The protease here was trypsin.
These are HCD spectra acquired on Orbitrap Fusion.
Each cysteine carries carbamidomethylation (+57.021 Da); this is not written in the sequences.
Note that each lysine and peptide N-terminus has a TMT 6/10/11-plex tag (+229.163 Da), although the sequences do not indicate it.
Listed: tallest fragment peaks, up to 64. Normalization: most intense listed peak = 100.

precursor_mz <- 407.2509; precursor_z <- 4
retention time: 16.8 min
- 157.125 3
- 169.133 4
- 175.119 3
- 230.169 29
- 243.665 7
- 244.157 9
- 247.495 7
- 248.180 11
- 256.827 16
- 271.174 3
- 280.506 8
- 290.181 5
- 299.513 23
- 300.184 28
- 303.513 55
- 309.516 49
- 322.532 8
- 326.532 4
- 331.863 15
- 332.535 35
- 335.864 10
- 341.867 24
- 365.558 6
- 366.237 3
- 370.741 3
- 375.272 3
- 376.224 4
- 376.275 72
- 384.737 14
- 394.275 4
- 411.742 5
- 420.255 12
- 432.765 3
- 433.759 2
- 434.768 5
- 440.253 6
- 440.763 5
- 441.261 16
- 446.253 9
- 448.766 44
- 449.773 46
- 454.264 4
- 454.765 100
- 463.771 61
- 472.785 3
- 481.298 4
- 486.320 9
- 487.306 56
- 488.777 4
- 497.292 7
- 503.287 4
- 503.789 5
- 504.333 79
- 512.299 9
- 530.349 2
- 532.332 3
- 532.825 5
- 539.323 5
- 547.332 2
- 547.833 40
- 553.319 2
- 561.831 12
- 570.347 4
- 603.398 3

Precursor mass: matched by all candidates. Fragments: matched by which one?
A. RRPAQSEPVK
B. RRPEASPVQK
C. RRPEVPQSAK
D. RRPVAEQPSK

(B)
How many b and y ions does each candidate match? 1 for A, 12 for B, 3 for C and 1 for D.

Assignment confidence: very strong
Fragment ions: 376.275 (y1); 504.333 (y2); 603.398 (y3); 384.737 (b4++); 256.827 (b4+++); 420.255 (b5++); 280.506 (b5+++); 463.771 (b6++); 309.516 (b6+++); 512.299 (b7++); 341.867 (b7+++); 561.831 (b8++); 486.320 (y2-H2O); 487.306 (y2-NH3); 244.157 (y2-NH3++); 376.224 (b4-NH3++); 411.742 (b5-NH3++); 454.765 (b6-H2O++); 503.287 (b7-H2O++); 503.789 (b7-NH3++); 553.319 (b8-NH3++); 230.169 (whole tag)